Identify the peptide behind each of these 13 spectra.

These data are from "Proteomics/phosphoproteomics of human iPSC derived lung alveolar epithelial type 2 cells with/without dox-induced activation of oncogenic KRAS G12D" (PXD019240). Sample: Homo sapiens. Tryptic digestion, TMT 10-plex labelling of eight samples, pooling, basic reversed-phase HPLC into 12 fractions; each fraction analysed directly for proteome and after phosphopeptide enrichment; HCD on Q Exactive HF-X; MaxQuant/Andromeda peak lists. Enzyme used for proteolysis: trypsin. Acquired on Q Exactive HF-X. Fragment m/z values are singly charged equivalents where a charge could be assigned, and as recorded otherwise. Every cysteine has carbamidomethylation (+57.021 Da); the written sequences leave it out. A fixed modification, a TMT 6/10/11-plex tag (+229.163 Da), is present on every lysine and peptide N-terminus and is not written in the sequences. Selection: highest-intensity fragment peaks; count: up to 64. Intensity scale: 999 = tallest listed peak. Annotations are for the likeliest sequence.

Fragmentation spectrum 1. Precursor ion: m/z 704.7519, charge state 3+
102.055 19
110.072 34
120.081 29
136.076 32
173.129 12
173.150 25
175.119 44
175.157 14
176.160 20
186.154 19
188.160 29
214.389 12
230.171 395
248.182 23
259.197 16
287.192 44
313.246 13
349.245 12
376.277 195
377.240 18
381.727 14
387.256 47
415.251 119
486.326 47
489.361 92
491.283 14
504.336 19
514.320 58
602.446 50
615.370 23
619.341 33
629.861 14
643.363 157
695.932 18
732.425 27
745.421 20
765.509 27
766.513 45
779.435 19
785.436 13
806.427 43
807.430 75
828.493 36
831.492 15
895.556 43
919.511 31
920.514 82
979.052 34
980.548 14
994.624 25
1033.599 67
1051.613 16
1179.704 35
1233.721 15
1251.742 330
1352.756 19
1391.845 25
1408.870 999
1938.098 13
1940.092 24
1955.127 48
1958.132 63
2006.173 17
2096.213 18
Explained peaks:
102.055	immonium E
120.081	immonium F
136.076	immonium Y
230.171	whole tag
349.245	a1
376.277	y1
377.240	b1
486.326	y2-18
491.283	b2
504.336	y2
619.341	b3
732.425	b4
831.492	b5
Assignment: FNQLVEQYKQK, very likely, 90%
Theoretical neutral mass: 2111.2348 Da | Protein match: RNA-binding protein 28 (RBM28, Q9NW13) | Location: 730-740 | Order not shown by the fragments: E6-K9

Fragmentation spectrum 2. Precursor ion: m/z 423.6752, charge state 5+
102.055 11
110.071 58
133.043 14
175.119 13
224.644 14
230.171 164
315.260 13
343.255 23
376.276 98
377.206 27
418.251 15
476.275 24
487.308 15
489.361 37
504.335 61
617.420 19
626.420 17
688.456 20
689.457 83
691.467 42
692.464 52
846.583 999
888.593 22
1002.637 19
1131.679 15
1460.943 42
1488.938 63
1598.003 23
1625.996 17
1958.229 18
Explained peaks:
102.055	immonium E
110.071	immonium H
230.171	whole tag
376.276	y1
418.251	b2
489.361	y2
626.420	y3
888.593	b4
1002.637	b5
1131.679	b6
1460.943	a7
1488.938	b7
1598.003	a8
1625.996	b8
Assignment: STLKNEKHLK, near certain, 99%
Theoretical neutral mass: 2113.3394 Da | Protein match: Biorientation of chromosomes in cell division protein 1-like 1 (BOD1L1, Q8NFC6) | Location: 695-704 | Order not shown by the fragments: S1-T2, L3-K4

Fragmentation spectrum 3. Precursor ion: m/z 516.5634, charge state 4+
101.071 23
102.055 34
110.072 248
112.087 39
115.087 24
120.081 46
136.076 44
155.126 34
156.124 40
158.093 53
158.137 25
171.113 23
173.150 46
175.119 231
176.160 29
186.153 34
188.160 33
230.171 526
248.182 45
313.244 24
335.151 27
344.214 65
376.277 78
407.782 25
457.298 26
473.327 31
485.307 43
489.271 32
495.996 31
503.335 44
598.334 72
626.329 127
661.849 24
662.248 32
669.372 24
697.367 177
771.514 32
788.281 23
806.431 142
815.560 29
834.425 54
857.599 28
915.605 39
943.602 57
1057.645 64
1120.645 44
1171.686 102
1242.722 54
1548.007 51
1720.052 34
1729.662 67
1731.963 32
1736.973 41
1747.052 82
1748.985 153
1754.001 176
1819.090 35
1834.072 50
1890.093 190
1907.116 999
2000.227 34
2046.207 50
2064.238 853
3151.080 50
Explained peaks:
102.055	immonium E
112.087	immonium R-17
120.081	immonium F
158.093	y1-17
175.119	y1
230.171	whole tag
344.214	b1
407.782	b3^2
457.298	b2
915.605	a4
943.602	b4
1057.645	b5
1120.645	y8
1171.686	b6
1242.722	b7
1747.052	b9
Assignment: NIKENNAFKAAR, very likely, 90%
Theoretical neutral mass: 2062.2256 Da | Protein match: Xaa-Pro aminopeptidase 3 (XPNPEP3, Q9NQH7) | Location: 404-415 | Order not shown by the fragments: F8-K9

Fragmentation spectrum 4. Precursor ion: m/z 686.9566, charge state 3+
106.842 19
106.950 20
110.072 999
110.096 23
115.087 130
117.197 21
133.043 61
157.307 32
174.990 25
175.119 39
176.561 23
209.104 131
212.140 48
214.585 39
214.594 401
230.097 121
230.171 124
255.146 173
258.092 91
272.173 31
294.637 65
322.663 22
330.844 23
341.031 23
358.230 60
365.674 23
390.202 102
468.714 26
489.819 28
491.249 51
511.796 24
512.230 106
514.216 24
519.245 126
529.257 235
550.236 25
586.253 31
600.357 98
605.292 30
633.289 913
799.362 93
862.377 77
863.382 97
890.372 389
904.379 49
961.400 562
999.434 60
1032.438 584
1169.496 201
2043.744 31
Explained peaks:
110.072	immonium H
133.043	immonium C(cam)
175.119	y1
209.104	int. HA
230.097	int. PC-28
230.171	whole tag
255.146	y2-17
258.092	int. PC
272.173	y2
390.202	b1
491.249	a2
512.230	y4-17
514.216	b6^2
519.245	b2
529.257	y4
605.292	a3
633.289	b3
862.377	a5
890.372	b5
904.379	y7
961.400	y8
1032.438	y9
1169.496	y10
Assignment: CENPCHAGSCQPCPR, near certain, 99%
Theoretical neutral mass: 2057.8491 Da | Protein match: NF-X1-type zinc finger protein NFXL1 (NFXL1, Q6ZNB6) | Location: 323-337 | Order not shown by the fragments: P4-C5, S9-Q11, P12-C13

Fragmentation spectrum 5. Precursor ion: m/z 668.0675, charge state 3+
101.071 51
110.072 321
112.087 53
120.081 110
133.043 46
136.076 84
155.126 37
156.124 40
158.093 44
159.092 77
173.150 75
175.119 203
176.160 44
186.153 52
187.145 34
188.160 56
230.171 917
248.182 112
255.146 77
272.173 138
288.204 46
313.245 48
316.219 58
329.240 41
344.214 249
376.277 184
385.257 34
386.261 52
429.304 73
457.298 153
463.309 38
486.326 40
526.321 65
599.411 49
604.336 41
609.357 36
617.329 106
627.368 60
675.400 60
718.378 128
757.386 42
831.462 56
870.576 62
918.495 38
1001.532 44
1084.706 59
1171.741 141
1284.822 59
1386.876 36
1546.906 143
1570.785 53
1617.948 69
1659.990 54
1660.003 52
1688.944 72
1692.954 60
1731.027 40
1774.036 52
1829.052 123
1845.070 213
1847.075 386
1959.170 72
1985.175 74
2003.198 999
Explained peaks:
101.071	immonium Q
112.087	immonium R-17
133.043	immonium C(cam)
158.093	y1-17
175.119	y1
230.171	whole tag
255.146	y2-17
272.173	y2
316.219	a1
344.214	b1
385.257	y3
429.304	a2
457.298	b2
599.411	int. IQK
617.329	b3
718.378	b4
831.462	b5
870.576	y5
918.495	b6
1001.532	b7-18
1084.706	y7
1171.741	y8
1284.822	y9
1617.948	b10
1731.027	b11
Assignment: NICTLSTIQKLPR, near certain, 99%
Theoretical neutral mass: 2001.1811 Da | Protein match: WD repeat domain phosphoinositide-interacting protein 1 (WIPI1, Q5MNZ9) | Location: 316-328 | Order not shown by the fragments: T7-I8, Q9-K10

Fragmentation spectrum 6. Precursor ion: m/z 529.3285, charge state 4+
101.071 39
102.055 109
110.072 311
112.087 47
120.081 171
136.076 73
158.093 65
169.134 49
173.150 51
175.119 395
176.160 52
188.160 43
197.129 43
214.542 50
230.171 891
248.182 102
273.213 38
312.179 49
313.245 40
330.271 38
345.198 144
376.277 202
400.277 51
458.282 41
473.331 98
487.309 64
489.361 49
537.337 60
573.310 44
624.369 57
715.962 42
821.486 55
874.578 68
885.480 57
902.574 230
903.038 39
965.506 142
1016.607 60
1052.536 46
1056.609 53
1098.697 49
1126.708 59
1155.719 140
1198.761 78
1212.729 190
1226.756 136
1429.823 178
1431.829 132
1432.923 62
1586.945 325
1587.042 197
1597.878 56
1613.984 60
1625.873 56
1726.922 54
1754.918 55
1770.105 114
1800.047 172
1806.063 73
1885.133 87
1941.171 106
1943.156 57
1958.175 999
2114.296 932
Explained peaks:
102.055	immonium E
112.087	immonium R-17
158.093	y1-17
175.119	y1
230.171	whole tag
345.198	b1
458.282	b2
874.578	a4
902.574	b4
1016.607	y7
1098.697	b6
1155.719	b7
1198.761	a8
1212.729	y9
1226.756	b8
1770.105	y12
2114.296	precursor
Assignment: DLSKPVGALNKER, near certain, 99%
Theoretical neutral mass: 2113.2828 Da | Protein match: Protein FAN (NSMAF, Q92636) | Location: 358-370 | Order not shown by the fragments: S3-K4, P5-V6, L9-E12

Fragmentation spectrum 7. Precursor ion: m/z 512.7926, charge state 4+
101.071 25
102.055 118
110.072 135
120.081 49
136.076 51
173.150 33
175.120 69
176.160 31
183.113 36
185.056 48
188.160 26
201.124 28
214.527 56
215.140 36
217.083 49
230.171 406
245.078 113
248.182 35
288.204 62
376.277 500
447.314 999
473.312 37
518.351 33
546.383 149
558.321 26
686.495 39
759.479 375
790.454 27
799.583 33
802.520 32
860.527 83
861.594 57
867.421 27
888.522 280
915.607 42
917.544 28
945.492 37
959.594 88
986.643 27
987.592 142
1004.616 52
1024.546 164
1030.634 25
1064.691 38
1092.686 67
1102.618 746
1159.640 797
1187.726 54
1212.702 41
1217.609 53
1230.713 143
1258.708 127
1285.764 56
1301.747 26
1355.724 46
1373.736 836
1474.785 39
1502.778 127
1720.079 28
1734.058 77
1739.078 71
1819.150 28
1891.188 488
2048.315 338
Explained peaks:
102.055	immonium E
217.083	int. DE-28
230.171	whole tag
245.078	int. DE
376.277	y1
447.314	y2
546.383	y3
759.479	b3
790.454	y5
860.527	a4
888.522	b4
959.594	a5
987.592	b5
1102.618	b6
1159.640	b7
1230.713	a8
1258.708	b8
1355.724	b9-18
1373.736	b9
1474.785	a10
1502.778	b10
Assignment: KGDEVDGVDEVAK, near certain, 99%
Theoretical neutral mass: 2047.1406 Da | Protein match: Poly [ADP-ribose] polymerase 1 (PARP1, P09874) | Location: 209-221 | Order not shown by the fragments: K1-D3

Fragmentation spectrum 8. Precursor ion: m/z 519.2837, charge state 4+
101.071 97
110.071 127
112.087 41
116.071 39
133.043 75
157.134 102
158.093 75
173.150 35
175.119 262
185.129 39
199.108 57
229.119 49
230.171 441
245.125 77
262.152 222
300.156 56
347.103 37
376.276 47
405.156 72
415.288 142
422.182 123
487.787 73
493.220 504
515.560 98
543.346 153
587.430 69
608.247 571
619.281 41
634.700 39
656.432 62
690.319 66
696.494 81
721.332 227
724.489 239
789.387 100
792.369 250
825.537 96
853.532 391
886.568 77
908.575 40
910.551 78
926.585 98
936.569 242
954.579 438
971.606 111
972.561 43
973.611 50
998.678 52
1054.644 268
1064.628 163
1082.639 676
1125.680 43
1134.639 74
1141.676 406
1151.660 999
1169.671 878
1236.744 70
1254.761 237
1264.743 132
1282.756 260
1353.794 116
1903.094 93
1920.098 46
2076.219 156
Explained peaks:
101.071	immonium Q
110.071	immonium H
112.087	immonium R-17
133.043	immonium C(cam)
157.134	int. LA-28
158.093	y1-17
175.119	y1
185.129	int. LA
229.119	int. LD
230.171	whole tag
245.125	y2-17
262.152	y2
300.156	int. ALD
347.103	int. DAC
405.156	y3-17
422.182	y3
493.220	y4
587.430	b1
608.247	y5
696.494	a2
721.332	y6
724.489	b2
792.369	y7
825.537	a3
853.532	b3
926.585	a4
936.569	b4-18
954.579	b4
1054.644	a5
1064.628	b5-18
1082.639	b5
1141.676	a6
1151.660	b6-18
1169.671	b6
1254.761	a7
1264.743	b7-18
1282.756	b7
1353.794	b8
Assignment: KHETQSLALDACSR, near certain, 99%
Theoretical neutral mass: 2073.1043 Da | Protein match: Transforming acidic coiled-coil-containing protein 1 (TACC1, O75410) | Location: 471-484 | Order not shown by the fragments: none

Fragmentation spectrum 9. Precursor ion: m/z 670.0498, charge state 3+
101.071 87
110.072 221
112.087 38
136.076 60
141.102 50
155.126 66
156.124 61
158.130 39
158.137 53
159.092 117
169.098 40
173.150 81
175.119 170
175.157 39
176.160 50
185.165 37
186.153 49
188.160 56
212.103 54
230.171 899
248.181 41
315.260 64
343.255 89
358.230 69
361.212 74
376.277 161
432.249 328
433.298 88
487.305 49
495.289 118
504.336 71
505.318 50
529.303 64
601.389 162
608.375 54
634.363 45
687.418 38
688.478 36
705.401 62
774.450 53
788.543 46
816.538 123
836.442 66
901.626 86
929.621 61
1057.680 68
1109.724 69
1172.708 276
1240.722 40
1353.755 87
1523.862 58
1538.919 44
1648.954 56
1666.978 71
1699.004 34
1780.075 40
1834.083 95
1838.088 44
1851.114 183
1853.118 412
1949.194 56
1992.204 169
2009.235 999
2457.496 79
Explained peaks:
101.071	immonium Q
230.171	whole tag
376.277	y1
487.305	y2-18
505.318	y2
634.363	y3
688.478	b2
705.401	y4
788.543	a3
816.538	b3
836.442	y5
901.626	a4
929.621	b4
1057.680	b5
1172.708	b6
Assignment: TKQIQDMAEEK, very likely, 90%
Theoretical neutral mass: 2007.1279 Da | Protein match: ELKS/Rab6-interacting/CAST family member 1 (ERC1, Q8IUD2) | Location: 542-552 | Order not shown by the fragments: T1-K2

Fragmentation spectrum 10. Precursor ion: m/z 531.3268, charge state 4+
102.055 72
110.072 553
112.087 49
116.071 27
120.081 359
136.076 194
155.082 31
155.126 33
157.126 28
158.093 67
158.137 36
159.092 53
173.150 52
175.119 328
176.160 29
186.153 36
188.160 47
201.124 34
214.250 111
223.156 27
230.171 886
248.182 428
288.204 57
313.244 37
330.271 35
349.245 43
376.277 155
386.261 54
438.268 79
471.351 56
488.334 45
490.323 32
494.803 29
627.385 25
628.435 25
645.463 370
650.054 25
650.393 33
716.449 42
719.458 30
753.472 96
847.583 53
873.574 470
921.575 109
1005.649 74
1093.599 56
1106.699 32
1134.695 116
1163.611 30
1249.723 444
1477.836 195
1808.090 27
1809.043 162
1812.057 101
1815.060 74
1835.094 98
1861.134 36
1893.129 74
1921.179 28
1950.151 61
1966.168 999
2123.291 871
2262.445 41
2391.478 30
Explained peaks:
102.055	immonium E
112.087	immonium R-17
120.081	immonium F
158.093	y1-17
175.119	y1
230.171	whole tag
288.204	y2
349.245	a1
490.323	b2
494.803	y6^2
628.435	y3-17
645.463	y3
847.583	b3
873.574	y5
1005.649	b5
1106.699	a6
1134.695	b6
1249.723	b7
1477.836	b9
1835.094	b10
Assignment: FIKSAEDLDKLR, near certain, 99%
Theoretical neutral mass: 2121.2766 Da | Order not shown by the fragments: F1-I2, S4-A5, L8-D9

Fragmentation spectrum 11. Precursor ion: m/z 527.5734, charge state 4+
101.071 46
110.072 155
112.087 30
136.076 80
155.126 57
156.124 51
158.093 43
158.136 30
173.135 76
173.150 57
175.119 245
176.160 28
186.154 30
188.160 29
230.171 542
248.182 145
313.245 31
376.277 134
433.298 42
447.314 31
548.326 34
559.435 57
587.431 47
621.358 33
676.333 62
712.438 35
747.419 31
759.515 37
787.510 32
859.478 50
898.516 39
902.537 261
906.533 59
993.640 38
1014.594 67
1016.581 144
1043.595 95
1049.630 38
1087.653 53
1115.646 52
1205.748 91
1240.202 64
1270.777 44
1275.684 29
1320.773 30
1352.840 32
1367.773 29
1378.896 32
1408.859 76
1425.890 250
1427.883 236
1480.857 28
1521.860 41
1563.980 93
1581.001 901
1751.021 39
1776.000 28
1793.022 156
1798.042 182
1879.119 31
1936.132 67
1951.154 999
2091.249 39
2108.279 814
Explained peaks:
230.171	whole tag
376.277	y1
559.435	a1
587.431	b1
759.515	a3
787.510	b3
902.537	b4
1016.581	b5
1087.653	a6
1115.646	b6
1205.748	y6
1275.684	b7
1320.773	y7
Assignment: KAEDNVCVKK, very likely, 90%
Theoretical neutral mass: 2106.2642 Da | Protein match: Proliferation marker protein Ki-67 (MKI67, P46013) | Location: 3235-3244 | Order not shown by the fragments: A2-E3, V8-K9

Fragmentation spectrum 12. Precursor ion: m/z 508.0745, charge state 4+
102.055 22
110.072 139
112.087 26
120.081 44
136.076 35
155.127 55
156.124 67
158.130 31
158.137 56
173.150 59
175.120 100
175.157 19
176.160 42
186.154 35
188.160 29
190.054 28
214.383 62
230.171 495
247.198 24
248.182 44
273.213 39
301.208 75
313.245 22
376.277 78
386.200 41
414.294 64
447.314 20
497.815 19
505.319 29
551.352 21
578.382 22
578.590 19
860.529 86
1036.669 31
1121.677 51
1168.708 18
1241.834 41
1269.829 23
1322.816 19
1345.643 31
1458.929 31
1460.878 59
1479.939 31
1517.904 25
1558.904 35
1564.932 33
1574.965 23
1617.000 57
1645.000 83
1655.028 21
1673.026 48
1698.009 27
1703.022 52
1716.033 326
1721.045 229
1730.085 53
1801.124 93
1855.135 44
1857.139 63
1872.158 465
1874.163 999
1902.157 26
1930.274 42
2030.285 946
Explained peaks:
102.055	immonium E
110.072	immonium H
230.171	whole tag
273.213	a1
301.208	b1
376.277	y1
414.294	b2
505.319	y2
551.352	b3
1036.669	b5
1121.677	y5
Assignment: ALHKQMKEK, very likely, 90%
Theoretical neutral mass: 2028.2689 Da | Protein match: Cullin-associated NEDD8-dissociated protein 1 (CAND1, Q86VP6) | Location: 438-446 | Order not shown by the fragments: M6-K7

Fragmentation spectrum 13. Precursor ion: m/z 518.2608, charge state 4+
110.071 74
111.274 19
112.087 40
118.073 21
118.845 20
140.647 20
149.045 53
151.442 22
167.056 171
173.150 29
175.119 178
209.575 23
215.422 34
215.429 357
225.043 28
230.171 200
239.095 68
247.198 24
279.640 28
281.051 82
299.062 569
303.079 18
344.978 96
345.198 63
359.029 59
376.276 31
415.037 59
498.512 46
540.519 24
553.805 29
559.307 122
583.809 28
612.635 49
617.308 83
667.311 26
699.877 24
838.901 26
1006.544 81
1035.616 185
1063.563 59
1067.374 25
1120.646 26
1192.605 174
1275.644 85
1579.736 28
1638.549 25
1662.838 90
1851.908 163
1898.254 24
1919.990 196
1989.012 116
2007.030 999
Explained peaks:
112.087	immonium R-17
175.119	y1
230.171	whole tag
345.198	b1
559.307	y5
1006.544	b5
1063.563	b6
1192.605	b7
1275.644	b8-64
Assignment: DSCGKGEM(ox)ATGNGRR, very likely, 90%
Theoretical neutral mass: 2069.0148 Da | Protein match: Prefoldin subunit 3 (VBP1, P61758) | Location: 6-20 | Order not shown by the fragments: S2-K5, M8-T10, G11-R14